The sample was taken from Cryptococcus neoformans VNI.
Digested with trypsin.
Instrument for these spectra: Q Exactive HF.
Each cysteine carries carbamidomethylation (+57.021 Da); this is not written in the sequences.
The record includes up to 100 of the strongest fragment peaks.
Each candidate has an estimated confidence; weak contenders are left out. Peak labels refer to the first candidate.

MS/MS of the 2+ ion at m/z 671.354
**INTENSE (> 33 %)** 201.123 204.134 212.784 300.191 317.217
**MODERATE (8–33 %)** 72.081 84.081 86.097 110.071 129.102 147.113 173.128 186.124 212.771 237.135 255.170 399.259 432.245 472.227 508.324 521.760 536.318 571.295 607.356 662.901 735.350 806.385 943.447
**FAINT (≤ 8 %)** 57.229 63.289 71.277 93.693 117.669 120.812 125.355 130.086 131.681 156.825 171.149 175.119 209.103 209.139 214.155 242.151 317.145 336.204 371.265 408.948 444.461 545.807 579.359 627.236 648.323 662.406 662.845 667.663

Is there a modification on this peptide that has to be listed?
The answer is no.

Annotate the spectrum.
147.113 y1
204.134 y2
317.217 y3
432.245 y4
648.323 y6
735.350 y7
806.385 y8
943.447 y9
472.227 y9 2+
521.760 y10 2+
571.295 y11 2+
201.123 b2
300.191 b3
399.259 b4
536.318 b5
607.356 b6
129.102 y1-H2O
130.086 y1-NH3
186.124 y2-H2O
173.128 a2
371.265 a4
508.324 a5
579.359 a6
662.845 p-NH3 2+
209.103 internal HA
209.139 internal VH-CO
237.135 internal VH
336.204 internal VVH
72.081 immonium V
84.081 immonium K-NH3
86.097 immonium L/I
110.071 immonium H

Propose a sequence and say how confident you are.
SLVVHASTDDLGK [near certain]

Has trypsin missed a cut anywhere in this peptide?
None present.

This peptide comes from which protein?
Superoxide dismutase [Cu-Zn] (SOD1, J9VLJ9), residues 117 to 129.